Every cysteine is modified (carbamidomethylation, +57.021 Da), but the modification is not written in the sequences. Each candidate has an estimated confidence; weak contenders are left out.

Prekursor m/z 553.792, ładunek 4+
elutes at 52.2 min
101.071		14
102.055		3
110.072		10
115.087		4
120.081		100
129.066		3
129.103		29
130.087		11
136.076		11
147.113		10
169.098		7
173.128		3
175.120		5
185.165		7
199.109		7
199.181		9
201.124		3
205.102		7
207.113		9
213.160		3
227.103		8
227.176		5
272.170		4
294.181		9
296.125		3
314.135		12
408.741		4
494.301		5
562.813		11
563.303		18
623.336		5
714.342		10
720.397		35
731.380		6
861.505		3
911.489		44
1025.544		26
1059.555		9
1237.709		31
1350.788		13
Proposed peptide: YRKDPALQSFGQTPESLFK
ID confidence: 90%
Modified residues: none
Formula: C101H154N26O30
Bonds covered: 8 of 18
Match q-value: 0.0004
Stretches of unproven order: Y1-D4, P5-A6, L7-S9, F10-T13, S16-L17
Peak annotations:
101.071		14 = Imm-Q
102.055		3 = Imm-E
110.072		10 = ?
115.087		4 = ?
120.081		100 = Imm-F
129.066		3 = ?
129.103		29 = y1-H2O
130.087		11 = y1-NH3
136.076		11 = Imm-Y
147.113		10 = y1
169.098		7 = internal PA
173.128		3 = internal SL-CO
175.120		5 = ?
185.165		7 = ?
199.109		7 = internal TP
199.181		9 = ?
201.124		3 = internal SL
205.102		7 = ?
207.113		9 = ?
213.160		3 = ?
227.103		8 = internal PE
227.176		5 = ?
272.170		4 = ?
294.181		9 = y2
296.125		3 = internal PES-H2O
314.135		12 = internal PES
408.741		4 = ?
494.301		5 = y4
562.813		11 = ?
563.303		18 = b4
623.336		5 = y5
714.342		10 = ?
720.397		35 = y6
731.380		6 = b6
861.505		3 = ?
911.489		44 = ?
1025.544		26 = ?
1059.555		9 = b9
1237.709		31 = ?
1350.788		13 = ?

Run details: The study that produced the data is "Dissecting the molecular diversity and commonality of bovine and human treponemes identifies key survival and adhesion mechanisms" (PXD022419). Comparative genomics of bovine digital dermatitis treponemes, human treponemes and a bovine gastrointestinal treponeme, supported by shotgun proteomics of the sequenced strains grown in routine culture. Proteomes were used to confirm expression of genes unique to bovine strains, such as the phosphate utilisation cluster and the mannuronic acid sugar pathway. Recorded for this sample: material: cell pellet. The proteins had been digested by trypsin. Instrument of acquisition: Q Exactive.